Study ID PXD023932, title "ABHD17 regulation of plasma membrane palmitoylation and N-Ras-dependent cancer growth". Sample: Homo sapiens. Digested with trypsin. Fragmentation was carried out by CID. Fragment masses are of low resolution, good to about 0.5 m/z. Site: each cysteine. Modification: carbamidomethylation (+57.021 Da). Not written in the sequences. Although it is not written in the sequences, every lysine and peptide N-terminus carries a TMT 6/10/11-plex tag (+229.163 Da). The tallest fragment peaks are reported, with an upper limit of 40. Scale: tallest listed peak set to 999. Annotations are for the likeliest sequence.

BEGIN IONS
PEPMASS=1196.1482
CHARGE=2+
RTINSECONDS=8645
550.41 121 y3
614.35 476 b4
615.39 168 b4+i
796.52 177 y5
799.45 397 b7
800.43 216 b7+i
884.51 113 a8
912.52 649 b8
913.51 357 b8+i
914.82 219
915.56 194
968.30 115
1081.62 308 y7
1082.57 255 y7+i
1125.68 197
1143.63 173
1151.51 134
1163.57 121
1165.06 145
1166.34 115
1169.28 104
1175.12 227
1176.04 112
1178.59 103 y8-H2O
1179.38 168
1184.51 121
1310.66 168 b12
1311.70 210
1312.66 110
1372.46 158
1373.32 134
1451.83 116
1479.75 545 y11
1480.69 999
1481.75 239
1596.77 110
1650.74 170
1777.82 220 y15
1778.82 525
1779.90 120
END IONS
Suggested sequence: VVADGAGLPGEDWVFVSSK (strong, 90%)
Mass error: -2.9 ppm
Matched intensity: 46%
Bond coverage: 6 of 18
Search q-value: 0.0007
From protein: GDP-L-fucose synthase (GFUS, Q13630)
Position in protein: 26-44
Organism: Homo sapiens
Measured neutral mass: 2390.282 Da
Residues whose order the peaks leave open: V1-D4, G5-G7, P9-D12, W13-V14, F15-V16, S17-K19